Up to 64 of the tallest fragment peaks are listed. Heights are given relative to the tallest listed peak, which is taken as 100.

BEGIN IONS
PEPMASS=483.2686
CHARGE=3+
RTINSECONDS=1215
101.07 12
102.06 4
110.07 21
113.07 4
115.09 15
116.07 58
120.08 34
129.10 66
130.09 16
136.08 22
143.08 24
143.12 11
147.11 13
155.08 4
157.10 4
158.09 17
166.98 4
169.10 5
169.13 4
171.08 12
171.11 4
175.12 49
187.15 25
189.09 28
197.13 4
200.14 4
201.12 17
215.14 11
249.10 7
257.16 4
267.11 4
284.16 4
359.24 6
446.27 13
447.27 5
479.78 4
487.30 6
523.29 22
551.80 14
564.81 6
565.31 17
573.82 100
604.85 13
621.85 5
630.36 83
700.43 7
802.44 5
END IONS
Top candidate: STITSREVQTAVR, 0.99
Modifications: none
Calculated monoisotopic mass: 1446.7791 Da
Mass error: +3.4 ppm
Share of listed intensity explained: 54%
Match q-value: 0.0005
Species: Homo sapiens
Order not shown by the fragments: S1-T2, E7-Q9, T10-V12
Matched peaks: 573.82 [y(10) 2+], 630.36 [y(11) 2+], 175.12 [y(1)], 189.09 [b(2)], 187.15 [int(TI-CO)], 523.29 [y(9) 2+], 158.09 [y(1)-NH3], 565.31 [y(10)-NH3 2+], 446.27 [y(4)], 171.08 [b(2)-H2O], 101.07 [immonium Q], 143.12 [int(AV-CO)], 215.14 [int(TI)], 564.81 [y(10)-H2O 2+], 621.85 [y(11)-NH3 2+], 802.44 [y(7)], 102.06 [immonium E], 257.16 [y(2)-NH3], 479.78 [y(8) 2+], 171.11 [int(AV)], 197.13 [int(TI-H2O)], 284.16 [b(3)-H2O]

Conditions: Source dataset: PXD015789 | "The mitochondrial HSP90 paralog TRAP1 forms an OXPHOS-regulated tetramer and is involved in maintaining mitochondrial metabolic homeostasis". The sample was taken from Homo sapiens. Sample conditions: strain: HEK293T; material: mitochondrial lysate pull-down; treatment: bait: TRAP1 wild type. Enzyme: trypsin. MS/MS on Q Exactive, fragmentation by HCD.